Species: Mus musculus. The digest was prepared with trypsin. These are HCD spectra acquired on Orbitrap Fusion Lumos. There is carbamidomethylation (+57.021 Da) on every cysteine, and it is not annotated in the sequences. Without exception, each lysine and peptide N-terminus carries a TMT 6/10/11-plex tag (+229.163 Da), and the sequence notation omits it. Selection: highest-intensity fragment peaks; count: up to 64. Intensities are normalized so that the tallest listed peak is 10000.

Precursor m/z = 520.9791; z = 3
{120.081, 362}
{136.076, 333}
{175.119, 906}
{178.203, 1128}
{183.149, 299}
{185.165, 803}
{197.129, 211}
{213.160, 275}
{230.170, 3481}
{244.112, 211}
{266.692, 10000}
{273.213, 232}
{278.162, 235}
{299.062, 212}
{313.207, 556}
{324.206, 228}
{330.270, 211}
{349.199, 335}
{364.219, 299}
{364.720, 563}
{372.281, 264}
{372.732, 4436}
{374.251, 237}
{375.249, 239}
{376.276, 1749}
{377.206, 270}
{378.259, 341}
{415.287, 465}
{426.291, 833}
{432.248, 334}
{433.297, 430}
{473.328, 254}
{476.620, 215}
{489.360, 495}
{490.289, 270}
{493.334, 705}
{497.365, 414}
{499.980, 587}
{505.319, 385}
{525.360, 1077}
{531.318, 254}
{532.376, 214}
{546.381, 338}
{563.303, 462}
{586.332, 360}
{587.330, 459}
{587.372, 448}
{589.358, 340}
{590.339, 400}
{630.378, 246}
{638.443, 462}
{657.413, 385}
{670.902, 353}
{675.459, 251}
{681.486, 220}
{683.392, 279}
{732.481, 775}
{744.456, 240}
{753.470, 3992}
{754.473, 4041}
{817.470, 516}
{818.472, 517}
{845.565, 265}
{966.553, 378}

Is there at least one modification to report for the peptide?
Yes, the peptide carries oxidation on M1.

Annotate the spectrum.
266.692 y2++
372.732 y4++
753.470 b5-CH4SO
230.170 tag ion
525.360 b3-CH4SO
175.119 y1
426.291 b2-CH4SO
818.472 b5 isotope
817.470 b5
638.443 b4-CH4SO
589.358 b3
364.219 y4-NH3++
490.289 b2
377.206 b1
630.378 y3-NH3
744.456 y4
324.206 y3++
532.376 y2

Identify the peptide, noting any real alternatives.
M[Oxidation]LVIDPDKR [0.99]

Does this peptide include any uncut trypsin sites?
1, on the C-terminal side of K8.

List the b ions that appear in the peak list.
b1, b2, b3 and b5.